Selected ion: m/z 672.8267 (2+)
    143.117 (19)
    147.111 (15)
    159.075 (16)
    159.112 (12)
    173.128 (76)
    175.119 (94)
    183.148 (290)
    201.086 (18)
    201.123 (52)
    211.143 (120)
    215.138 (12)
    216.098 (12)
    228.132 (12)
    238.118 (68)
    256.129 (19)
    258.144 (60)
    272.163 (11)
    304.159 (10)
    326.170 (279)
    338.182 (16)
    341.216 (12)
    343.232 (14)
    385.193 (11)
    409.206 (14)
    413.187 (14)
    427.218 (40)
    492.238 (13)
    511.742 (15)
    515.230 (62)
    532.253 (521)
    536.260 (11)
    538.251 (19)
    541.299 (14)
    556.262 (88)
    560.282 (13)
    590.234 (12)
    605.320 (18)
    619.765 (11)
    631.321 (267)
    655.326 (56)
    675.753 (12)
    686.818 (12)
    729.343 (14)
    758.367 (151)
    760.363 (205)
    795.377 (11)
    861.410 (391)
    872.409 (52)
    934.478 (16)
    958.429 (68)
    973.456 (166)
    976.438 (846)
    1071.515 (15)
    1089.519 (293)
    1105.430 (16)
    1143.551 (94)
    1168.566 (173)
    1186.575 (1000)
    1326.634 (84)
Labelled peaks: 175.119 y(1), 304.159 y(2), 532.253 y(4), 631.321 y(5), 760.363 y(6), 861.410 y(7), 976.438 y(8), 1089.519 y(9), 1186.575 y(10), 159.075 b(2), 256.129 b(3), 515.230 y(4)-NH3, 958.429 y(8)-H2O, 1071.515 y(9)-H2O, 536.260 y(9)-H2O^2, 1168.566 y(10)-H2O, 238.118 b(3)-H2O, 228.132 a(3), 183.148 PL-CO internal, 211.143 PL internal, 326.170 PLD internal, 427.218 TPLD internal, 556.262 PLDTE internal, 655.326 PLDTEV internal
Match: GTPLDTEVPMER
Probability correct: 99%
Elemental formula: C56H93N15O21S | Calculated monoisotopic mass: 1343.6391 Da | Precursor mass error: -0.2 ppm | Cleavages seen: 9 of 11 | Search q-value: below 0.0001 | Source protein: Pyruvate carboxylase, mitochondrial (PC, P11498) | Taxon: Homo sapiens | Measured neutral mass: 1343.639 Da

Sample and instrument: Species of origin: Homo sapiens. The sample: strain: HCT116; material: cells; treatment: doxorubicin and biotin; dose: doxorubicin 1 µM; biotin 50 µM; time: 24 h; medium: McCoy's 5A with dialyzed FBS; extract: streptavidin enrichment of biotinylated proteins. Proteolysis: trypsin. MS used: Q Exactive. Fragment m/z values are singly charged equivalents where a charge could be assigned, and as recorded otherwise.